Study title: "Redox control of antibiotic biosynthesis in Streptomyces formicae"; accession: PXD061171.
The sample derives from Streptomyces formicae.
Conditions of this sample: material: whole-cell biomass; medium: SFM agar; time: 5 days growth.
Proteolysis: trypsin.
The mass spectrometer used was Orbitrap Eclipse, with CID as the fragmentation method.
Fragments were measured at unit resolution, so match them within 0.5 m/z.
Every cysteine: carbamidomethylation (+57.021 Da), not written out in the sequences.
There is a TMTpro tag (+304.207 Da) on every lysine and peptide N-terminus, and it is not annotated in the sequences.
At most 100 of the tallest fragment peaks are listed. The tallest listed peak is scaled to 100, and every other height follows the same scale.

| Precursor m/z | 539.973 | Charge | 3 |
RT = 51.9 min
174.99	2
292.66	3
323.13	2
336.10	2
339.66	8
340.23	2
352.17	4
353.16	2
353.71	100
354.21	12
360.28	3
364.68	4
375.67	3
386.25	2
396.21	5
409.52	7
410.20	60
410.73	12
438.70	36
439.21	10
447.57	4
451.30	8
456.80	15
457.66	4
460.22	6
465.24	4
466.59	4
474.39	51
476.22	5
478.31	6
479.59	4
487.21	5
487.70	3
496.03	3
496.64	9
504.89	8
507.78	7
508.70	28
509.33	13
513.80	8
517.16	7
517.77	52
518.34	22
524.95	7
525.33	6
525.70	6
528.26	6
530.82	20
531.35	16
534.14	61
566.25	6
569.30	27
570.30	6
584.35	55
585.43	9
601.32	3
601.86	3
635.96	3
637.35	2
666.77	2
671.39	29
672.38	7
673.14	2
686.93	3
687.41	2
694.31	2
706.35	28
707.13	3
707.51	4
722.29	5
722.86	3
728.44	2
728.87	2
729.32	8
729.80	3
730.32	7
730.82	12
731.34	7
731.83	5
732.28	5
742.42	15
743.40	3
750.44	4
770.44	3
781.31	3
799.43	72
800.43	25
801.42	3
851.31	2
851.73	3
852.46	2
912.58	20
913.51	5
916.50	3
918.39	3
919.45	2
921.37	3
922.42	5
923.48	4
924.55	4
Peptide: TYHLGASPAAVAR (99%)
Calculated mass: 1616.8959 Da | Bonds covered: 9 of 12 | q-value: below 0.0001 | Order not fixed by the main ion series: T1-Y2, V11-R13
Fragment ions: b3++ at 353.71 | y9 at 799.43 | prec-H2O+++ at 534.14 | b4++ at 410.20 | y6 at 584.35 | b7++ at 517.77 | b6++ at 474.39 | b5++ at 438.70 | y7 at 671.39 | b3 at 706.35 | b7-H2O++ at 508.70 | b2 at 569.30 | y9 isotope at 800.43 | y10 at 912.58 | y10++ at 456.80 | y8 at 742.42 | y6 isotope at 585.43 | y7 isotope at 672.38 | b2 isotope at 570.30 | y11++ at 525.33 | y10 isotope at 913.51 | y5 at 487.21 | y8 isotope at 743.40 | y6++ at 292.66 | b9++ at 601.86 | b10++ at 637.35